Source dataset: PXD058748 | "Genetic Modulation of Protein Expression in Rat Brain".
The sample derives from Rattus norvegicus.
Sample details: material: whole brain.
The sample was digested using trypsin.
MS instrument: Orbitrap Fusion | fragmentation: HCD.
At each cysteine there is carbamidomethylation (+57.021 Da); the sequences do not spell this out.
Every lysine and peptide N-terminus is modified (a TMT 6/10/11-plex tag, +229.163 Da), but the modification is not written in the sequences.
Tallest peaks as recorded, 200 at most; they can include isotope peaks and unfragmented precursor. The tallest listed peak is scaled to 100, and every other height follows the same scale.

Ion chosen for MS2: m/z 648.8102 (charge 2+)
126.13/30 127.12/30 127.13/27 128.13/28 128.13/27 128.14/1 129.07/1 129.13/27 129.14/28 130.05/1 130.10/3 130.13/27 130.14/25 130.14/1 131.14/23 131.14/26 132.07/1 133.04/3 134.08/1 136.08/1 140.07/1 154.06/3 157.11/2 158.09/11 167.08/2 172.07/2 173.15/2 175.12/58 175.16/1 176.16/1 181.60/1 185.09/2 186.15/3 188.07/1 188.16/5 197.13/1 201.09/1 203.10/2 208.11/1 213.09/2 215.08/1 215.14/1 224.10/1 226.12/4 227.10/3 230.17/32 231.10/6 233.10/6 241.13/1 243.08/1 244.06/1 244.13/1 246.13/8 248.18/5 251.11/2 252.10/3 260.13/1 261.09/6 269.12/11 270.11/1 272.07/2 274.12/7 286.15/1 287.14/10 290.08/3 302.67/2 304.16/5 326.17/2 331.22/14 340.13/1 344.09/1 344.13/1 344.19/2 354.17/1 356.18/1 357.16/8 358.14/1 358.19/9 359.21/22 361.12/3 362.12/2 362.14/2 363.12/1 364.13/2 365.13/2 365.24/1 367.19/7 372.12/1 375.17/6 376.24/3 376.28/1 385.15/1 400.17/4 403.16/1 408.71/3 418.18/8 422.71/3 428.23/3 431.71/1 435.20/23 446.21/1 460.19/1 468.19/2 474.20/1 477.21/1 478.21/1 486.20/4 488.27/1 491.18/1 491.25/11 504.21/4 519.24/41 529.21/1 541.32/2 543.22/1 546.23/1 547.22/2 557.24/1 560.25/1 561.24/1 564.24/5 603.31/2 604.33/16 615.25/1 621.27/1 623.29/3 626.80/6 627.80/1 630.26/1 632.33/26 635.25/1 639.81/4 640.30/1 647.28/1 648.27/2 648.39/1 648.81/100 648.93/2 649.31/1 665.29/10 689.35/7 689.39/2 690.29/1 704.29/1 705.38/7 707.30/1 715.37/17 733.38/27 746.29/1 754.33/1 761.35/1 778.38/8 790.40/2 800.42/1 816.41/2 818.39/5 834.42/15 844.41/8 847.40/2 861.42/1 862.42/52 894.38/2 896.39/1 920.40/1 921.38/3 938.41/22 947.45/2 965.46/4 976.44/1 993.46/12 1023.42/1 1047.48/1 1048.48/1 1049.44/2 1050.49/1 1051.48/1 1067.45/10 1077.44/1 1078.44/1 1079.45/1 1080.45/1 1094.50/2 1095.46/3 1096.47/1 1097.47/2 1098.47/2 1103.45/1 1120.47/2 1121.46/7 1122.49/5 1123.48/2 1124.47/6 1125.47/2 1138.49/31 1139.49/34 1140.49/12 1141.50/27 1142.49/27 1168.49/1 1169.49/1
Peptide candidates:
1. ECLTEMER, confident, 99%
Modifications: only the fixed ones | Mass error: +0.5 ppm | Explained intensity: 72% | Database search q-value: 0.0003 | From protein: BWK-1 (Gid8, A0A8I6AEK9) | Organism: Rattus norvegicus | Neutral mass: 1295.606 Da | Stretches of unproven order: none
Peak identities:
- 648.81: prec(2+)
- 175.12: y1
- 862.42: b5
- 519.24: b2
- 230.17: whole tag
- 126.13: reporter ion
- 127.12: reporter ion
- 128.13: reporter ion
- 129.14: reporter ion
- 129.13: reporter ion
- 733.38: b4
- 130.13: reporter ion
- 127.13: reporter ion
- 128.13: reporter ion
- 632.33: b3
- 131.14: reporter ion
- 130.14: reporter ion
- 131.14: reporter ion
- 435.20: y3
- 938.41: y7
- 359.21: b1
- 715.37: b4-H2O
- 604.33: a3
- 834.42: a5
- 331.22: a1
- 993.46: b6
- 158.09: y1-NH3
- 491.25: a2
- 287.14: y2-NH3
- 665.29: y5
- 844.41: b5-H2O
- 418.18: y3-NH3
- 246.13: internal CL-CO
- 778.38: y6
- 357.16: internal CLT-H2O
- 705.38: a4
- 274.12: internal CL
- 261.09: internal EM
- 233.10: internal EM-CO
- 375.17: internal CLT
- 231.10: internal TE
- 564.24: y4
- 1122.49: b7
- 304.16: y2
- 639.81: prec-H2O(2+)
- 504.21: internal CLTE
- 965.46: a6
- 133.04: imm C(cam)
- 921.38: y7-NH3
- 547.22: y4-NH3
- 1094.50: a7
- 213.09: internal TE-H2O
- 157.11: y1-H2O
- 203.10: internal TE-CO
- 362.14: internal TEM
- 546.23: y4-H2O
- 197.13: internal LT-H2O
- 491.18: internal TEME
- 243.08: internal EM-H2O
- 920.40: y7-H2O
- 215.14: internal LT
- 344.13: internal TEM-H2O
- 761.35: y6-NH3
- 286.15: y2-H2O
- 640.30: prec-NH3(2+)
- 649.31: prec(2+)+i
- 130.14: reporter ion
- 128.14: reporter ion